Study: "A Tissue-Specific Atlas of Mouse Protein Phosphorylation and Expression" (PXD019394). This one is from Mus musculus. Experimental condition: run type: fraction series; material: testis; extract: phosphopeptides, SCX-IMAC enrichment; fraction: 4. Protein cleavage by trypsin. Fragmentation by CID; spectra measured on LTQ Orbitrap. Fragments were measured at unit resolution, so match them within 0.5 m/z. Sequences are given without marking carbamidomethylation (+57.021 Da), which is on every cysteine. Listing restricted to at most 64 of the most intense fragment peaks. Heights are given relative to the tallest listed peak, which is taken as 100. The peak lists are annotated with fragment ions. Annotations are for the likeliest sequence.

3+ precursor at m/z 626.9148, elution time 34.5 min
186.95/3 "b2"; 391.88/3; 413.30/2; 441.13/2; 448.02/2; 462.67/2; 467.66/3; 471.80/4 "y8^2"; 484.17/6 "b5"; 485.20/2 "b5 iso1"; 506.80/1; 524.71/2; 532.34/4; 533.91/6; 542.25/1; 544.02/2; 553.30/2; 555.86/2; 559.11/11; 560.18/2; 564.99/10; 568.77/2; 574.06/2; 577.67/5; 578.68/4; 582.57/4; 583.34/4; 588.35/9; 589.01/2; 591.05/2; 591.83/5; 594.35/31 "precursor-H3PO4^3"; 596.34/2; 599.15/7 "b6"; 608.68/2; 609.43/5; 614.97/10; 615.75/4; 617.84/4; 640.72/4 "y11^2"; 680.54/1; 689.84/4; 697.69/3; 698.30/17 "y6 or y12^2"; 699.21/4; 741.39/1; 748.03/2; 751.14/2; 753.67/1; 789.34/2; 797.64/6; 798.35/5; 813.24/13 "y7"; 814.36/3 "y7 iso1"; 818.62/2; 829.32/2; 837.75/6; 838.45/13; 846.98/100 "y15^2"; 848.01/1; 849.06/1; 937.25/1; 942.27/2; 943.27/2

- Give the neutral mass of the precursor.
  1877.723 Da, obtained as 3 × (m/z − 1.00728).

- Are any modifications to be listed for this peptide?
  Yes, record phosphorylation on S7.

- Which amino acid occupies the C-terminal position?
  Lysine, written K.

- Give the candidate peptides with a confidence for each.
  SVPTVDS(+79.97)GNEDDDSSFK - high